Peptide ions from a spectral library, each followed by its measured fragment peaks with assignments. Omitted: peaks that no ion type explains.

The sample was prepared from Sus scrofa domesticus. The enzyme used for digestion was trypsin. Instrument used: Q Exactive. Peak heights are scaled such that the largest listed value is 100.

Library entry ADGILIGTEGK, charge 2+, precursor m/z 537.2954
129.102 (71) "y1-H2O"
130.086 (18) "y1-NH3"
147.113 (24) "y1"
159.076 (30) "a2"
186.124 (15) "y2-H2O"
187.071 (46) "b2"
204.134 (51) "y2"
244.093 (72) "b3"
286.138 (15) "internal DGI"
315.167 (23) "y3-H2O"
329.181 (40) "a4"
333.176 (23) "y3"
357.177 (20) "b4"
473.235 (15) "y5-H2O"
491.245 (100) "y5"
604.331 (67) "y6"
717.413 (91) "y7"
Posterior probability: 0.99